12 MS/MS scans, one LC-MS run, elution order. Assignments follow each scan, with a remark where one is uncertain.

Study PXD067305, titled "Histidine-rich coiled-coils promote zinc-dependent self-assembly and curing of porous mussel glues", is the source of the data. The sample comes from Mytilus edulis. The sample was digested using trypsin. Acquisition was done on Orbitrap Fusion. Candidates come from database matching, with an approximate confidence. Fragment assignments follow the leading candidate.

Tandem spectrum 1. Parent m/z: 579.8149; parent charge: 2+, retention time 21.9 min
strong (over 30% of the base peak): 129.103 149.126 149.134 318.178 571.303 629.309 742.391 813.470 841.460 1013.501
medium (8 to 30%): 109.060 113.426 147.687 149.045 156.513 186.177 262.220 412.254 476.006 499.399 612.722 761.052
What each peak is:
318.178: y(3) +GNK
629.309: b(6)
742.391: b(7) +L
841.460: b(8) +V
129.103: y(1)-H2O
571.303: prec-NH3 2+
ID: RSN(+0.98)QAALVGNK
Confidence: 0.40
Not ruled out: RSNQ(+0.98)AALVGNK (confidence 0.25); anything else (confidence 0.35)
The site of the modification is ambiguous.

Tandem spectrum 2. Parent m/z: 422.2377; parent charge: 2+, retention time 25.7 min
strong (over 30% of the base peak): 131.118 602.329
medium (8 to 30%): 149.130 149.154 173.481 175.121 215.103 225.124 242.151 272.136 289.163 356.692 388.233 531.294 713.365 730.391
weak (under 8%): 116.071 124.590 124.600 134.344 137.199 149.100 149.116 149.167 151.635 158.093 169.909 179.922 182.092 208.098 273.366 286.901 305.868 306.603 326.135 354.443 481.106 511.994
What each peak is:
175.121: y(1) +R
289.163: y(2) +N
388.233: y(3) +V
531.294: y(4) +E(+14.02)
602.329: y(5) +A
730.391: y(6) +Q
242.151: b(2) +LQ
158.093: y(1)-NH3
272.136: y(2)-NH3
713.365: y(6)-NH3
356.692: y(6)-H2O 2+
225.124: b(2)-NH3
215.103: AE(+14.02) internal
ID: LQAE(+14.02)VNR
Confidence: 0.90

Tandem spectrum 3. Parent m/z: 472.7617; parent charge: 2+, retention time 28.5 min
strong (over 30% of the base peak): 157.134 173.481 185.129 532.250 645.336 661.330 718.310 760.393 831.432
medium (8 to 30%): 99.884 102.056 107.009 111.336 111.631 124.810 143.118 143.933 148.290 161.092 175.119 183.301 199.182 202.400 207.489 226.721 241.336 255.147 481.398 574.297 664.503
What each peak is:
175.119: y(1) +R
574.297: y(4) +E(+14.02)QQ
661.330: y(5) +S
760.393: y(6) +V
831.432: y(7) +A
185.129: b(2) +LA
157.134: a(2)
ID: LAVSE(+14.02)QQR
Confidence: 0.85
Not ruled out: anything else (confidence 0.15)

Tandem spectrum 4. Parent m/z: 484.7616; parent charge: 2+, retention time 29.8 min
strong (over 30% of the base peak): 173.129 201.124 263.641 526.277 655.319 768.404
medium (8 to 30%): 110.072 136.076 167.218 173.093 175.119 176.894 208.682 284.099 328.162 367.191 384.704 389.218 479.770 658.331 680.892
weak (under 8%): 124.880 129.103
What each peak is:
175.119: y(1) +R
389.218: y(3) +AE(+14.02)
526.277: y(4) +H
263.641: y(4) 2+
655.319: y(5) +E
328.162: y(5) 2+
768.404: y(6) +L
384.704: y(6) 2+
201.124: b(2) +SL
173.129: a(2)
110.072: Imm-H
ID: SLLEHAE(+14.02)R
Confidence: 0.90

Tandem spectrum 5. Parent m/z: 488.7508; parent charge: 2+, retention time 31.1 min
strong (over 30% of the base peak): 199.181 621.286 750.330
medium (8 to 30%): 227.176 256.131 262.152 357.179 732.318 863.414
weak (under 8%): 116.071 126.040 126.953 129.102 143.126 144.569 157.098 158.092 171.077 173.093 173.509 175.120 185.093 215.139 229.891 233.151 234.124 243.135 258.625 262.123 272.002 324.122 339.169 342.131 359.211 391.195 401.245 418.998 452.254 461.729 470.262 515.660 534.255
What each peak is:
175.120: y(1) +R
262.152: y(2) +S
391.195: y(3) +E
534.255: y(4) +E(+14.02)
621.286: y(5) +S
750.330: y(6) +E
863.414: y(7) +L
227.176: b(2) +LL
158.092: y(1)-NH3
258.625: y(4)-H2O 2+
732.318: y(6)-H2O
199.181: a(2)
215.139: LE-CO internal
243.135: LE internal
ID: LLESE(+14.02)ESR
Confidence: 0.90

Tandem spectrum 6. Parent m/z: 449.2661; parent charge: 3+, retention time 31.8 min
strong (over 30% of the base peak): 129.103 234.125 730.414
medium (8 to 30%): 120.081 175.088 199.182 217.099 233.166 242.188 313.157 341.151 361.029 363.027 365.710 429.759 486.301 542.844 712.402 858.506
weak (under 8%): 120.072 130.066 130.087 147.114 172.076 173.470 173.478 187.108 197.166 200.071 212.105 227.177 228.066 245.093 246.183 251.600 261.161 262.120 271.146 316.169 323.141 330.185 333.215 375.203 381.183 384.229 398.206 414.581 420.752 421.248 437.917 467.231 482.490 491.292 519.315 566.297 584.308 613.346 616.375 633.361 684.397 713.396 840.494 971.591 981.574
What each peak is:
147.114: y(1) +K
246.183: y(2) +V
333.215: y(3) +S
519.315: y(4) +K(+58.01)
633.361: y(5) +N
730.414: y(6) +P
365.710: y(6) 2+
858.506: y(7) +K
429.759: y(7) 2+
971.591: y(8) +L
486.301: y(8) 2+
542.844: y(9) 2+ +I
262.120: b(2) +NF
375.203: b(3) +I
129.103: y(1)-H2O
130.087: y(1)-NH3
712.402: y(6)-H2O
840.494: y(7)-H2O
420.752: y(7)-H2O 2+
421.248: y(7)-NH3 2+
245.093: b(2)-NH3
234.125: a(2)
187.108: SV internal
199.182: IL-CO internal
212.105: PN internal
227.177: IL internal
233.166: FI-CO internal
242.188: LK internal
261.161: FI internal
398.206: PNK(+58.01) internal
584.308: PNK(+58.01)SV internal
120.081: Imm-F
ID: NFILKPNK(+58.01)SVK
Confidence: 0.75
Not ruled out: anything else (confidence 0.25)

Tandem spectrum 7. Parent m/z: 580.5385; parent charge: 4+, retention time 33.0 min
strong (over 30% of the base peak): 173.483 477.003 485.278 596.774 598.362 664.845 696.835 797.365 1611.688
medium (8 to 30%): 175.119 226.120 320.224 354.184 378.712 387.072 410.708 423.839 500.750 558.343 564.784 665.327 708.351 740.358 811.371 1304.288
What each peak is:
175.119: y(1) +R
558.343: y(4) +NLR
410.708: y(6) 2+ +M(+15.99)N(+0.98)
596.774: y(9) 2+ +QED
696.835: y(11) 2+ +SI
740.358: y(12) 2+ +S
797.365: y(13) 2+ +N
485.278: b(4)
598.362: b(5) +I
378.712: y(6)-CH4SO 2+
708.351: y(12)-CH4SO 2+
226.120: b(2)-NH3
ID: NKLEIQNSSIQEDM(+15.99)N(+0.98)NLRR
Confidence: 0.60
Not ruled out: NKLEIQNSSIQEDM(+15.99)NN(+0.98)LRR (confidence 0.35)
The site of the modification is ambiguous.

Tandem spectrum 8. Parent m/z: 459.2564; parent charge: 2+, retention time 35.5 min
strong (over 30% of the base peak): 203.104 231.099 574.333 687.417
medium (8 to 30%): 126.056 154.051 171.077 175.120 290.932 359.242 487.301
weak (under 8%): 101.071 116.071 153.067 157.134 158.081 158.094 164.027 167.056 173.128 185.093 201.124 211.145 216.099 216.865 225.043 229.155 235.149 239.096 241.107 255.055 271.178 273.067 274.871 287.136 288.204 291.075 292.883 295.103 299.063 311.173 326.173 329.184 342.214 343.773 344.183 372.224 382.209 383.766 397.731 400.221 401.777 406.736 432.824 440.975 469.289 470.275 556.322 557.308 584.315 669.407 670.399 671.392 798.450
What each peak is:
175.120: y(1) +R
288.204: y(2) +I
359.242: y(3) +A
487.301: y(4) +Q
574.333: y(5) +S
687.417: y(6) +L
231.099: b(2) +SE(+14.02)
344.183: b(3) +L
158.094: y(1)-NH3
271.178: y(2)-NH3
342.214: y(3)-NH3
469.289: y(4)-H2O
470.275: y(4)-NH3
556.322: y(5)-H2O
557.308: y(5)-NH3
669.407: y(6)-H2O
406.736: y(7)-H2O 2+
326.173: b(3)-H2O
203.104: a(2)
173.128: LS-CO internal
201.124: LS internal
216.099: SQ internal
287.136: SQA internal
311.173: LSQ-H2O internal
329.184: LSQ internal
400.221: LSQA internal
101.071: Imm-Q
ID: SE(+14.02)LSQAIR
Confidence: 0.80
Not ruled out: anything else (confidence 0.20)

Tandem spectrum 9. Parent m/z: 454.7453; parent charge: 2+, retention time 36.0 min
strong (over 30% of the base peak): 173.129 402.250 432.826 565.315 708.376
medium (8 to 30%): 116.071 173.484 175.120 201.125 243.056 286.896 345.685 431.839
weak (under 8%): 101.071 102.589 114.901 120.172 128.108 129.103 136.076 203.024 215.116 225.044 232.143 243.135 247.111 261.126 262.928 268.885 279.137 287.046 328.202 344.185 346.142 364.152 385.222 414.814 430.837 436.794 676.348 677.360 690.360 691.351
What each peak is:
175.120: y(1) +R
232.143: y(2) +G
402.250: y(4) +GI
565.315: y(5) +Y
708.376: y(6) +E(+14.02)
201.125: b(2) +TV
344.185: b(3) +E(+14.02)
677.360: b(6) +YGI
215.116: y(2)-NH3
328.202: y(3)-NH3
385.222: y(4)-NH3
690.360: y(6)-H2O
691.351: y(6)-NH3
345.685: y(6)-H2O 2+
173.129: a(2)
243.135: VE(+14.02) internal
346.142: E(+14.02)YG-H2O internal
364.152: E(+14.02)YG internal
136.076: Imm-Y
ID: TVE(+14.02)YGIGR
Confidence: 0.90

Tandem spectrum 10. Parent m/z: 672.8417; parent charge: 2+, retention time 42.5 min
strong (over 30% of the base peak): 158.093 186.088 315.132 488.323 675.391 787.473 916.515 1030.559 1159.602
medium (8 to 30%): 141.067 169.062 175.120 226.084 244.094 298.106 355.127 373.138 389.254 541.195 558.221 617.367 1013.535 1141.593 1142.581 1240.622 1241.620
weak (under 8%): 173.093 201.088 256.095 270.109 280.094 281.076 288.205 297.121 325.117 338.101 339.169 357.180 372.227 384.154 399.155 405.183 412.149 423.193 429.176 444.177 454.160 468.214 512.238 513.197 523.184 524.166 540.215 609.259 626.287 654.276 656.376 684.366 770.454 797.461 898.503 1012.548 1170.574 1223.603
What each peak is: -
ID: none found

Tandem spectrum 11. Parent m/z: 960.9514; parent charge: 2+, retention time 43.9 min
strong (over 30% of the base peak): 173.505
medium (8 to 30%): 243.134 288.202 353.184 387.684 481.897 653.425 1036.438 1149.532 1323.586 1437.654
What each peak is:
288.202: y(2) +LR
1036.438: y(8)
1149.532: y(9) +I
1323.586: y(11) +SS
1437.654: y(12) +N
243.134: b(2) +LE
ID: LEIQNSSIQEDM(+15.99)NN(+0.98)LR
Confidence: 0.55
Not ruled out: LEIQNSSIQEDM(+15.99)N(+0.98)NLR (confidence 0.20); LEIQNSSIQ(+0.98)EDM(+15.99)NNLR (confidence 0.15)
The site of the modification is ambiguous.

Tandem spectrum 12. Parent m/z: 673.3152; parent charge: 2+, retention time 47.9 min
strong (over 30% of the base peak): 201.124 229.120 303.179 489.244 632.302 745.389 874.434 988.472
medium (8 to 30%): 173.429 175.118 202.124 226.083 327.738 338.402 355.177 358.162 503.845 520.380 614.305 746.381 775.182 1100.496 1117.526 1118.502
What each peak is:
175.118: y(1) +R
303.179: y(2) +Q
489.244: y(4) +AD
632.302: y(5) +E(+14.02)
745.389: y(6) +L
874.434: y(7) +E
988.472: y(8) +N
1117.526: y(9) +E
229.120: b(2) +DL
358.162: b(3) +E
1100.496: y(9)-NH3
201.124: a(2)
ID: DLENELE(+14.02)ADQR
Confidence: 0.90